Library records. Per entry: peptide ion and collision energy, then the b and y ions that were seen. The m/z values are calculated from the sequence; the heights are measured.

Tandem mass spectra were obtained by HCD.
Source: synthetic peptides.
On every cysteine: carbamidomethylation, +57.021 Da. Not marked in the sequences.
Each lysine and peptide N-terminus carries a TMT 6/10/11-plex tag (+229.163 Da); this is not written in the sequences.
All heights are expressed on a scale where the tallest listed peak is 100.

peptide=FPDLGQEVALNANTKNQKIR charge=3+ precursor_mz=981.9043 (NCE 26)
175.119(14) y1
288.203(3) y2
377.239(100) b1
589.318(65) b3
622.914(3) y6++
673.438(3) y7++
702.402(5) b4
730.459(3) y8++
759.424(2) b5
765.978(6) y9++
822.999(3) y10++
879.541(3) y11++
915.060(6) y12++
964.594(17) y13++
1016.525(6) b7
1029.115(6) y14++
1086.097(2) b16++
1121.655(8) y16++
1178.197(43) y17++
1284.237(41) y19++
1385.297(3) b19++

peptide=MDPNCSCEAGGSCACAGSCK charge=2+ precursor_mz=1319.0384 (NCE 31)
361.211(5) b1
376.276(11) y1
476.238(100) b2
536.306(5) y2
680.360(16) y4
751.397(11) y5
911.428(5) y6
1223.469(5) b8
1229.527(5) y9
1286.549(5) y10
1294.506(5) b9
1343.570(11) y11
1414.607(11) y12

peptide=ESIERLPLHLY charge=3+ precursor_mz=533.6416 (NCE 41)
182.081(9) y1
295.165(5) y2
359.213(6) b1
422.740(35) b5++
432.224(3) y3
446.245(10) b2
479.282(20) b6++
527.808(44) b7++
559.329(11) b3
584.350(100) b8++
652.880(19) b9++
688.371(10) b4
844.473(3) b5
911.546(2) y7
957.557(2) b6
1054.609(2) b7
1167.693(7) b8

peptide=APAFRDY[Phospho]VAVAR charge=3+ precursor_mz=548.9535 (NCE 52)
175.119(100) y1
246.156(25) y2
301.207(78) b1
345.224(11) y3
386.737(3) b5++
398.260(16) b2
416.262(22) y4
444.250(37) b6++
469.297(49) b3
515.330(11) y5
565.765(9) b7++
615.299(2) b8++
616.366(10) b4
758.360(6) y6
873.387(6) y7

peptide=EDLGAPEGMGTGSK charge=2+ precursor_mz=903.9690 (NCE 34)
359.213(24) b1
376.276(20) y1
463.308(11) y2
474.240(100) b2
520.329(23) y3
546.781(7) y9++
582.300(1) y10++
587.324(30) b3
621.377(11) y4
644.345(55) b4
678.398(30) y5
715.382(95) b5
809.439(9) y6
812.435(3) b6
866.460(35) y7
941.478(18) b7
995.503(5) y8
998.499(7) b8
1092.556(73) y9
1129.540(8) b9
1163.593(10) y10
1186.561(2) b10
1220.614(15) y11
1287.609(2) b11
1333.698(10) y12
1344.630(2) b12
1431.662(2) b13
1448.725(5) y13